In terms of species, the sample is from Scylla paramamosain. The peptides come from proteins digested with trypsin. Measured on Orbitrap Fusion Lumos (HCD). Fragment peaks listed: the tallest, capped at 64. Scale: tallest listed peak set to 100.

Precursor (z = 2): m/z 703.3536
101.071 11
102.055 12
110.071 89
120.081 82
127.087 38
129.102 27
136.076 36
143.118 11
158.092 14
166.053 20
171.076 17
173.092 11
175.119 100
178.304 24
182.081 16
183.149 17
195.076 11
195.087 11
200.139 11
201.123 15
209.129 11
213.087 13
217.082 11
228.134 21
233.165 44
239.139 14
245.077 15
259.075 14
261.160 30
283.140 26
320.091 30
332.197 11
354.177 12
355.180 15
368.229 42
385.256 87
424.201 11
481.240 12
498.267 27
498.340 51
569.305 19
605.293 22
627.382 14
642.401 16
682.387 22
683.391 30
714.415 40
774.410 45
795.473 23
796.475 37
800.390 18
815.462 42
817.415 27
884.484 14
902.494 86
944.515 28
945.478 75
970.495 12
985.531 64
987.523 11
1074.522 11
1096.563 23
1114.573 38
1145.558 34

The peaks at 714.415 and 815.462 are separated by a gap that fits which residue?
The spacing comes out at 101.047. That corresponds to threonine (T), residue mass 101.048.

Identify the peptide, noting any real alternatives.
GGIEM(+15.99)STSEIPIR (99%)

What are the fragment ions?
{"immonium E": 102.055, "y1-NH3": 158.092, "y1": 175.119, "a3": 200.139, "b3": 228.134, "y3-NH3": 368.229, "y3": 385.256, "y4": 498.340, "y5": 627.382, "y6": 714.415, "y7": 815.462, "y8-H2O": 884.484, "y8": 902.494, "y9-CH4SO": 985.531, "y10-CH4SO": 1114.573}

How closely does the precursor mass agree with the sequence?
Using the theoretical m/z of 703.3532, one obtains an error of +0.5 ppm.